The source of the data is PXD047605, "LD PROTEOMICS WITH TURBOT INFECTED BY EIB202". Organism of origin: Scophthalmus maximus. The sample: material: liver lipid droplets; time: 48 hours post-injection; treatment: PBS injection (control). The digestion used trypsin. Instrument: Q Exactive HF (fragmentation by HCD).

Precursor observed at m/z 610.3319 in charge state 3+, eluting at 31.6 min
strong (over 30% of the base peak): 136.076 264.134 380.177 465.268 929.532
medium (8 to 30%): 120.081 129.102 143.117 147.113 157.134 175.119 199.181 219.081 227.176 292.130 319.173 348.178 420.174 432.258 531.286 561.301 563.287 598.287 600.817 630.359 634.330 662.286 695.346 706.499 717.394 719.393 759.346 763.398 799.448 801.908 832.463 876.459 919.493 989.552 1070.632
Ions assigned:
mz,ion
136.076,imm. Y
175.119,y1+
199.181,a2+
227.176,b2+
348.178,y7-CH4SO++
380.177,y7++
662.286,y6+
695.346,y7-CH4SO+
706.499,b6+
759.346,y7+
801.908,y14++
1070.632,b9+
Top hit: ILIRPIYSNPPM[Oxidation]N[Deamidated]GAR
Certainty: uncertain, 60%
Not ruled out: none